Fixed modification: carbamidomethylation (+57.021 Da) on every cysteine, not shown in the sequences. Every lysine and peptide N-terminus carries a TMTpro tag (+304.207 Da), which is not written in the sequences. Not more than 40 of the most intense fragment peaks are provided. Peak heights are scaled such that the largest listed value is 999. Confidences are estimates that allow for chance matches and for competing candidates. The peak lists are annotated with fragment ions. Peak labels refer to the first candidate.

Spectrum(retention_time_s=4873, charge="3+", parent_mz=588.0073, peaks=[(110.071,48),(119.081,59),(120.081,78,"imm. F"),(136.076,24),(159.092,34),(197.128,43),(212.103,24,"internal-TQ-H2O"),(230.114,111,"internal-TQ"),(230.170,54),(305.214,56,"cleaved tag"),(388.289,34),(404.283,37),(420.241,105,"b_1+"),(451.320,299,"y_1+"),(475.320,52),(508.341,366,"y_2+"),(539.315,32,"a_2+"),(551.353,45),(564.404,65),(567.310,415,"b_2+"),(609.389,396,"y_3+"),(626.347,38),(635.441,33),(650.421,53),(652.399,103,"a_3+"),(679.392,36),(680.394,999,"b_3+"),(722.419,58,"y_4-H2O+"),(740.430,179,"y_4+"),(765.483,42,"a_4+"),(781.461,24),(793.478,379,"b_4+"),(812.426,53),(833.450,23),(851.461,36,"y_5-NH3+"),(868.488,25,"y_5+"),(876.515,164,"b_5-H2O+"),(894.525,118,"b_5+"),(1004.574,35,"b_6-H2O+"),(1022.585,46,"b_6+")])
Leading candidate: DFLITQMTGK (0.99)
PTMs: only the fixed ones; Chemical formula: C67[13C]14H134N14[15N]4O22S; Precursor mass error: +0.5 ppm; Matched intensity: 84%; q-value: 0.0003; Order not shown by the fragments: none

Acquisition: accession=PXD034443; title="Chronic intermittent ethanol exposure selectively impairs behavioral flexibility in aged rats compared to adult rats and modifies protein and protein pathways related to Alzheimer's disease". Derived from Rattus norvegicus. Sample conditions: material: hippocampus; time: young adult (8 weeks old at start); tmt mix: ethanol gavage and water gavage rats; fraction: 15. Digested with trypsin. For these measurements the instrument was Q Exactive HF.